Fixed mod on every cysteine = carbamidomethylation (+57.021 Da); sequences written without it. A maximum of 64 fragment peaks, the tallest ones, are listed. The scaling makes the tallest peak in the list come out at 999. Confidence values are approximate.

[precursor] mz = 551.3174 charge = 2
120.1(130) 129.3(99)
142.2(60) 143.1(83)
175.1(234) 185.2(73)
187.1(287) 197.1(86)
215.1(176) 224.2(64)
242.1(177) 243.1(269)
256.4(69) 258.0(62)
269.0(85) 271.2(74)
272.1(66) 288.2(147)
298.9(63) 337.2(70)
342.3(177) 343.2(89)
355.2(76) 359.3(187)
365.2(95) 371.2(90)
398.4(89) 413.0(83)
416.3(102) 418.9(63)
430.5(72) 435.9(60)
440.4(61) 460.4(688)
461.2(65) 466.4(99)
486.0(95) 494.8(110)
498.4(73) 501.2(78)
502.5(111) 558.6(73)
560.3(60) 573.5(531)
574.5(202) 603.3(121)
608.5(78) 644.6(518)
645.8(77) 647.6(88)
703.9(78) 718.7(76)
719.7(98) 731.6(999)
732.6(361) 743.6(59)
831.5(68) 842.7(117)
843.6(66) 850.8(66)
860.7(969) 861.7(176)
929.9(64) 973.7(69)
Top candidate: GAIESAITALR (99%)
Formula: C47H84N14O16; Calculated mass: 1100.6190 Da; Explained intensity: 60%; Bonds covered: 9 of 10; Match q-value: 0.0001; Organism: Methylorubrum extorquens; Precursor neutral mass: 1100.620 Da
Annotation: b2+ (129.3); y1+ (175.1); b3-H2O+ (224.2); b3+ (242.1); y2-NH3+ (271.2); y2+ (288.2); y3-NH3+ (342.3); y3+ (359.3); b4+ (371.2); b5-H2O+ (440.4); y4+ (460.4); y4+ 13C (461.2); y5+ (573.5); y5+ 13C (574.5); y6+ (644.6); y7+ (731.6); y7+ 13C (732.6); b8+ (743.6); y8+ (860.7); y8+ 13C (861.7); y9+ (973.7)

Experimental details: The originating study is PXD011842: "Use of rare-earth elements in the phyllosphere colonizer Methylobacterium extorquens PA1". Sample from Methylorubrum extorquens PA1. Experimental condition: strain: PA1; material: bacterial cells. Protease for the digest: trypsin. Instrument: Orbitrap Fusion, HCD. Fragment masses are of low resolution, good to about 0.5 m/z.